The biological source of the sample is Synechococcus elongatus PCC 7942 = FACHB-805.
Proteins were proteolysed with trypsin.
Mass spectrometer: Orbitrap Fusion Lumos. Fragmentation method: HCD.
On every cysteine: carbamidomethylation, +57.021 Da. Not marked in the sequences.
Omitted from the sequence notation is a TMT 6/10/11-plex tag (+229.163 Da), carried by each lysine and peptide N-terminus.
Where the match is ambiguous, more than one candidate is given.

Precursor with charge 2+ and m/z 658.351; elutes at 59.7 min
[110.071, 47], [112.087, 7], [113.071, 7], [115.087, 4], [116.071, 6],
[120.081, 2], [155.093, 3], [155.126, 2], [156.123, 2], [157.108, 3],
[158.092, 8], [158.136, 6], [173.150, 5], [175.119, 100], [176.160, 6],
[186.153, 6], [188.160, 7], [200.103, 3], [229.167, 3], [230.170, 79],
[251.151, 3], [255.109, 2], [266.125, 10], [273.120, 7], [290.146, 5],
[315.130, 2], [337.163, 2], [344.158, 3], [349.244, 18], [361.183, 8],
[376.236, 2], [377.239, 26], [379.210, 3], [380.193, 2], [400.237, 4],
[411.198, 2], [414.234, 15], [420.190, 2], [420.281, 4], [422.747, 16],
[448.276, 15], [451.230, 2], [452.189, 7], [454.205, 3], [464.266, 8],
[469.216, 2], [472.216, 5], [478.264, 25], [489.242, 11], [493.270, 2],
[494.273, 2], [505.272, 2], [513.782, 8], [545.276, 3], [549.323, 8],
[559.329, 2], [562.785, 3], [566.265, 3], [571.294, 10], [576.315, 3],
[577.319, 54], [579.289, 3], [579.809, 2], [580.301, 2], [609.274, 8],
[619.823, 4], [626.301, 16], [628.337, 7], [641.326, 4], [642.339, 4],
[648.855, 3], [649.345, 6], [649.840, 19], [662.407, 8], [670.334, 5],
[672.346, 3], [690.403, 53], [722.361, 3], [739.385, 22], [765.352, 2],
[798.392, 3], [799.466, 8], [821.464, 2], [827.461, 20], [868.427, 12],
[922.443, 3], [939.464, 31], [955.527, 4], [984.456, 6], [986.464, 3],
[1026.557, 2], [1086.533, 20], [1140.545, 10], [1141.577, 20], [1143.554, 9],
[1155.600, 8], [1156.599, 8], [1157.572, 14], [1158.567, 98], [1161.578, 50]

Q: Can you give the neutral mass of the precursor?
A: The expression (m/z − 1.00728) × 2 evaluates to 1314.687 Da.

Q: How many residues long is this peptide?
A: Residues: 9.

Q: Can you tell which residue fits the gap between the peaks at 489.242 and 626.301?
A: With a residue mass of 137.059, histidine (H) matches the gap of 137.059.

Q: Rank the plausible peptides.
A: FAELHQADR (confident, 99%)

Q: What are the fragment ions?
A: y1 (175.12), whole tag (230.17), b3 (577.32), b4 (690.40), immonium H (110.07), y8 (939.46), b1 (377.24), b6(2+) (478.26), y6 (739.39), b8 (1141.58), b5 (827.46), parent-17(2+) (649.84), a1 (349.24), y5 (626.30), b2 (448.28), b5(2+) (414.23), y7 (868.43), y4 (489.24), b8(2+) (571.29), int. HQ (266.13), y3 (361.18), b7(2+) (513.78), y1-17 (158.09), a4 (662.41), y5-17 (609.27), a5 (799.47), a3 (549.32), int. HQAD (452.19), y2-17 (273.12), immonium R-17 (112.09), parent-18(2+) (649.35), y4-17 (472.22), y2 (290.15), a2 (420.28), b6 (955.53), y6-17 (722.36), y3-17 (344.16), int. LH (251.15), int. LHQ (379.21), b8-17(2+) (562.79), y8-17 (922.44), y1-18 (157.11), int. QA (200.10), immonium F (120.08), int. QAD (315.13), int. ELH (380.19), b7 (1026.56), int. AELH (451.23), int. HQA (337.16), b7-17(2+) (505.27)

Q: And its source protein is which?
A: Transaldolase (tal, Q5N127, Synechococcus sp.), residues 287 to 295; number of other genes with the same peptide: 1.

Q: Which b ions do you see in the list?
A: b1, b2, b3, b4, b5, b6, b7 and b8.

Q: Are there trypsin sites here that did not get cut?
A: It has none.